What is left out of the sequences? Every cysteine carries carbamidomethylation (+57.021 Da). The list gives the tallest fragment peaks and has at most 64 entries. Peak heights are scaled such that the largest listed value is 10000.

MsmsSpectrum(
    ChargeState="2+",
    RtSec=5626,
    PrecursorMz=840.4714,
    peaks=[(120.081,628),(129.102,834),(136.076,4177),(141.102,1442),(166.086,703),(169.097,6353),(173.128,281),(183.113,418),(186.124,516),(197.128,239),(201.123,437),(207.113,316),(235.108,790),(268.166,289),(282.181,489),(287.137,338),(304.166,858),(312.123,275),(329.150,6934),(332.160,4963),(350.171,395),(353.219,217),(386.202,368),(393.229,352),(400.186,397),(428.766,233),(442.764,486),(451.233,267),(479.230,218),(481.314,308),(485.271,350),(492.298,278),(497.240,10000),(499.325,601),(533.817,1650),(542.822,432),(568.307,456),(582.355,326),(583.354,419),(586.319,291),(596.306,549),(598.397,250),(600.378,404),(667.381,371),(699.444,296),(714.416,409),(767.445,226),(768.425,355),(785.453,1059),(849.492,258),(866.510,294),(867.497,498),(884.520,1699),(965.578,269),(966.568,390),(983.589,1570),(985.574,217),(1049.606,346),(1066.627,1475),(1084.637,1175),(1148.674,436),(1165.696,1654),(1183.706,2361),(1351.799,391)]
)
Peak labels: 120.08: immonium F, 136.08: immonium Y, 141.10: internal PA-CO, 166.09: y1, 169.10: internal PA, 173.13: internal TV-CO, 183.11: internal TV-H2O, 186.12: internal GK, 197.13: internal VP, 201.12: internal TV, 207.11: internal AY-CO, 235.11: internal AY, 268.17: internal VPA, 282.18: b3-NH3, 287.14: internal TNA, 329.15: y2, 332.16: internal PAY, 386.20: internal VTNA, 393.23: b8++, 400.19: y3, 442.76: b9++, 479.23: y4-H2O, 481.31: b5-H2O, 492.30: b10++, 497.24: y4, 499.33: b5, 533.82: b11-H2O++, 542.82: b11++, 582.36: b6-H2O, 596.31: y5, 600.38: b6, 714.42: b7, 767.45: b8-H2O, 768.43: b8-NH3, 785.45: b8, 866.51: b9-H2O, 867.50: b9-NH3, 884.52: b9, 965.58: b10-H2O, 966.57: b10-NH3, 983.59: b10, 1066.63: b11-H2O, 1084.64: b11, 1165.70: b12-H2O, 1183.71: b12, 1351.80: b14
Rank 1: LGKTVTNAVVTVPAYF (firm, 99%)
Modifications: none
Elemental formula: C79H126N18O22
Monoisotopic mass: 1678.9294 Da
Precursor error: -0.7 ppm
Bond coverage: 11 of 15
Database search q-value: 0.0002
Protein match: Heat shock cognate 71 kDa protein (HSPA8, P11142)
Taxon: Homo sapiens

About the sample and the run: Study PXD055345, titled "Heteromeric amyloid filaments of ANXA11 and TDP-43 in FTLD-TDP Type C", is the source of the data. Derived from Homo sapiens. The peptides result from digestion with chymotrypsin. The mass spectrometer used was Q Exactive Plus, with HCD as the fragmentation method.